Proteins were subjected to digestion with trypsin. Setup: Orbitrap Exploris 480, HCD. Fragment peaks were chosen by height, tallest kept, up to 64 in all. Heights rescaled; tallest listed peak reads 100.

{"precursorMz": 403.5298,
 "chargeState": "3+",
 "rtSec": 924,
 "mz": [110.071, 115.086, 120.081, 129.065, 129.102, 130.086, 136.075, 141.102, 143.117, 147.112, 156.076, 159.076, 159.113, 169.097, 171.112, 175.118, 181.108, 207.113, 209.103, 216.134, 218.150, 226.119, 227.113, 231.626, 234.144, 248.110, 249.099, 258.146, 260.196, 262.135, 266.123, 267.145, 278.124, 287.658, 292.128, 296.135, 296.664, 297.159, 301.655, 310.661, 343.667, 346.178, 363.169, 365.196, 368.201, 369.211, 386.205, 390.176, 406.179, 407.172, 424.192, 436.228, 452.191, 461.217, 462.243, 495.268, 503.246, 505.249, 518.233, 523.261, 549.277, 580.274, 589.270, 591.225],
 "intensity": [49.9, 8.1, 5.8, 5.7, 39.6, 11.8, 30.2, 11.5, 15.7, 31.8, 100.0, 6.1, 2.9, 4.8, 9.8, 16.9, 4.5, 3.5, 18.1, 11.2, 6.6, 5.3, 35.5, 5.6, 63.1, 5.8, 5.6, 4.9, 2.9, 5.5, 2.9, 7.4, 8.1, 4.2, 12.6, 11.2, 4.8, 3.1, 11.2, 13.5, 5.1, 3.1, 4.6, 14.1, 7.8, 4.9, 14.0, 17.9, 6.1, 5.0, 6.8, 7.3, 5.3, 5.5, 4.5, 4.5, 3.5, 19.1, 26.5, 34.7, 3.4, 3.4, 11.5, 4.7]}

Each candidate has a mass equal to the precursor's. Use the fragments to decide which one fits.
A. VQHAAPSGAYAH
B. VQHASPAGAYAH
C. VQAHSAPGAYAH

VQHASPAGAYAH, candidate B.

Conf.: secure
Peaks accounted for:
y1: 156.08
imm(H): 110.07
y2: 227.11
b5: 523.26
imm(Y): 136.08
y5: 518.23
b5-H2O: 505.25
y2-H2O: 209.10
y3: 390.18
b3: 365.20
b6(2+): 310.66
int. GAY: 292.13
int. PA-CO: 141.10
y6: 589.27
int. HAS: 296.14
b6-H2O(2+): 301.66
int. HAS-H2O: 278.12
b4: 436.23
int. QHAS: 424.19
int. AS: 159.08
int. AG: 129.07
b5(2+): 262.14
y4: 461.22
int. PAG: 226.12
y7(2+): 343.67
int. PA: 169.10
a5: 495.27
b7(2+): 346.18
int. QH: 266.12